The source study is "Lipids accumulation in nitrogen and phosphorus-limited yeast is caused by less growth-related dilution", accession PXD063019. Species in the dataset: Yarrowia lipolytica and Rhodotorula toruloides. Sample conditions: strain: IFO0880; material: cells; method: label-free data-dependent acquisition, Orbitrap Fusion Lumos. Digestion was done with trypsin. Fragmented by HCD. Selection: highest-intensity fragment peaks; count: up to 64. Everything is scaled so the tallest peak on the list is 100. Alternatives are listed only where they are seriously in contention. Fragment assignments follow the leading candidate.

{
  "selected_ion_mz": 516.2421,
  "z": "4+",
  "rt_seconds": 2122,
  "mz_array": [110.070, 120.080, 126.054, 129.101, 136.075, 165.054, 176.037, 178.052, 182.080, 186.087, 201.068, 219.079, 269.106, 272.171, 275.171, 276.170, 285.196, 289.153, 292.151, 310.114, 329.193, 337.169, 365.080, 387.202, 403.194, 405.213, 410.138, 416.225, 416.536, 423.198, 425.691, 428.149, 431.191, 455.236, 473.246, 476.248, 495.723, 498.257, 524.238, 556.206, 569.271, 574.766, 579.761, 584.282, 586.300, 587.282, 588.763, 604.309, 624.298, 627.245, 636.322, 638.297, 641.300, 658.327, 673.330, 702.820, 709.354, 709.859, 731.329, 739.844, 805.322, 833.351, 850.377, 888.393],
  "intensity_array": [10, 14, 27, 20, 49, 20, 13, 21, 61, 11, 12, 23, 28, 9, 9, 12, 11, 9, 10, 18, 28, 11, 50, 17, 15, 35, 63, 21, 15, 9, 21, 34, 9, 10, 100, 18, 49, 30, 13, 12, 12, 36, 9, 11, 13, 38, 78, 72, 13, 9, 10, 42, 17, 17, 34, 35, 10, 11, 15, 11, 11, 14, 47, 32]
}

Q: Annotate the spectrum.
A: 272.171 y2 +PR, 329.193 y3 +G, 416.225 y4 +S, 473.246 y5 +G, 658.327 y7 +GQ, 310.114 b3 +DGH, 423.198 b4 +L, 495.723 b10++, 588.763 b11++ +W, 638.297 b12++ +V, 702.820 b13++ +E, 731.329 b14++ +G, 455.236 y5-H2O, 584.282 y6-NH3, 292.151 y6-H2O++, 641.300 y7-NH3, 579.761 b11-H2O++, 110.070 imm. H

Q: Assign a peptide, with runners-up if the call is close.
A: DGHLTASGHNWVEGQGSGPR (99%)

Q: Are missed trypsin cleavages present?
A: Missed sites: 0.